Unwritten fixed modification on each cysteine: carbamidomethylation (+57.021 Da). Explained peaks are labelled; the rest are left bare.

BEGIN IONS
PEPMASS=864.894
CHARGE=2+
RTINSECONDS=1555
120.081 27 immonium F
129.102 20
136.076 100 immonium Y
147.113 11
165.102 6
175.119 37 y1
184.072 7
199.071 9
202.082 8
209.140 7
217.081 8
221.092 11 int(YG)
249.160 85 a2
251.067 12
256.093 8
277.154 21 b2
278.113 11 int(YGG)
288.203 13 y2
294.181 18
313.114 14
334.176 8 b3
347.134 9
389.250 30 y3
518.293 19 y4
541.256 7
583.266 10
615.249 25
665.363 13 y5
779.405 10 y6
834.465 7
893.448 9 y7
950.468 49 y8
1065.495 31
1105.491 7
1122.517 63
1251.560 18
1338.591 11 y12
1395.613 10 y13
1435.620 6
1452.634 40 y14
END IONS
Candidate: IYGGCGGNGNNFETLR
Estimated probability: 99%
Modifications: only the fixed ones; Matched intensity: 62%; Backbone bonds with an ion: 11 of 15; Specificity: one end was not made by the enzyme

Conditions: Sample details: organism: Heteractis magnifica; material: tentacle tissue. Proteolysis: trypsin. Measured on Q Exactive (HCD).